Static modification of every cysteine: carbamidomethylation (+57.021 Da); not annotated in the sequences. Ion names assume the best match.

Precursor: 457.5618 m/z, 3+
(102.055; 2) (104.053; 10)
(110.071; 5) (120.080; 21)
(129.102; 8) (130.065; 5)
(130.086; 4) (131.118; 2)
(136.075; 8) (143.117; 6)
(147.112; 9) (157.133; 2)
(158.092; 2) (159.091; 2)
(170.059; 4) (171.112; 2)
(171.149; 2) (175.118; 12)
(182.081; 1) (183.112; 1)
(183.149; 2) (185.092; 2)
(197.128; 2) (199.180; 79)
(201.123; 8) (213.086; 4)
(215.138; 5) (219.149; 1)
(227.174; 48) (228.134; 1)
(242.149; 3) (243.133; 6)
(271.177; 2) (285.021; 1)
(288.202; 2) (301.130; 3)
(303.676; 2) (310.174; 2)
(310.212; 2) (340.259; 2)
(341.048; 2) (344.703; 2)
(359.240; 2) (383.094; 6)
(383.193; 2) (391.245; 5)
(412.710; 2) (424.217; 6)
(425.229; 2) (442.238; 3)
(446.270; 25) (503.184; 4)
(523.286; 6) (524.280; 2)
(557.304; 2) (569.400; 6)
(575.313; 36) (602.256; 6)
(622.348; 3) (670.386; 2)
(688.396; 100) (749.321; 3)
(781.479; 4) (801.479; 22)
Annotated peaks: 110.071 imm. H, 120.080 imm. F, 129.102 y1-H2O, 130.086 y1-NH3, 136.075 imm. Y, 147.112 y1, 301.130 b2, 310.174 y2, 424.217 y4, 503.184 b4, 523.286 y5, 602.256 b5, 622.348 y6, 749.321 b6
Best hit: HYSDVFVVGGYK (prob. 90%)
PTMs: none
Molecular formula: C65H91N15O18
Calculated mass: 1369.6667 Da
Share of listed intensity explained: 16%
Backbone bonds with an ion: 8 of 11
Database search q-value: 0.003
Precursor neutral mass: 1369.664 Da
Order not shown by the fragments: H1-Y2, S3-D4

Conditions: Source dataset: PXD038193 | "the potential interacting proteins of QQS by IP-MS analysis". The sample was taken from Arabidopsis thaliana. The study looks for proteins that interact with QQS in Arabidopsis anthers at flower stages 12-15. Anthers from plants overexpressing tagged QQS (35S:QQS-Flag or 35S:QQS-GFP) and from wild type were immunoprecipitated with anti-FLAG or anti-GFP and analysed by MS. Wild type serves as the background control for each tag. Recorded for this sample: material: anthers; time: flower stage 12-15; genotype: wild type; extract: anti-FLAG immunoprecipitation. Protease for the digest: trypsin. Instrument: LTQ, HCD.